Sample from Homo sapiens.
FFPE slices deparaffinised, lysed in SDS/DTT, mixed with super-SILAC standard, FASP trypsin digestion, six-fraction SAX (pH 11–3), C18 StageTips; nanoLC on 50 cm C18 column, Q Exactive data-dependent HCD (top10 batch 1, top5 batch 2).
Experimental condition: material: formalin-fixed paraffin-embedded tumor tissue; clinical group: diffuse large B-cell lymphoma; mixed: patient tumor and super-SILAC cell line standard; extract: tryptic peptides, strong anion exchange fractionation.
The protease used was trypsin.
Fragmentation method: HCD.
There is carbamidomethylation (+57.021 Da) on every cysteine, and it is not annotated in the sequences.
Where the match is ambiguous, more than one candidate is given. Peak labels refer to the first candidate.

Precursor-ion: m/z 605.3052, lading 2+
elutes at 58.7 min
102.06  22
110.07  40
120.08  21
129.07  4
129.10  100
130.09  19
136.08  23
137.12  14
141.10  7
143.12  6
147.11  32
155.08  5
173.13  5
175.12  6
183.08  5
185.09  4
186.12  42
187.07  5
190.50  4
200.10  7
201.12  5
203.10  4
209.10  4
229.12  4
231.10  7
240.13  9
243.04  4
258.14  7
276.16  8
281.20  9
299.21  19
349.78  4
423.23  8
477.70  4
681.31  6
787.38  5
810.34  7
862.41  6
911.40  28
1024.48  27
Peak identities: 147.11 = y1 +K | 276.16 = y2 +E | 423.23 = y3 +F | 681.31 = y5 +EE | 810.34 = y6 +E | 911.40 = y7 +T | 1024.48 = y8 +I | 186.12 = b2 +GK | 299.21 = b3 +I | 787.38 = b7 | 129.10 = y1-H2O | 130.09 = y1-NH3 | 258.14 = y2-H2O | 281.20 = b3-H2O | 203.10 = int TE-CO | 231.10 = int TE | 102.06 = E immonium | 120.08 = F immonium
Match: GKITEEEFEK (prob. 99%)
Mods: none | Chemical formula: C53H84N12O20 | Error: +2.8 ppm | Intensity explained: 68% | Bond coverage: 7 of 9 | Organism: Homo sapiens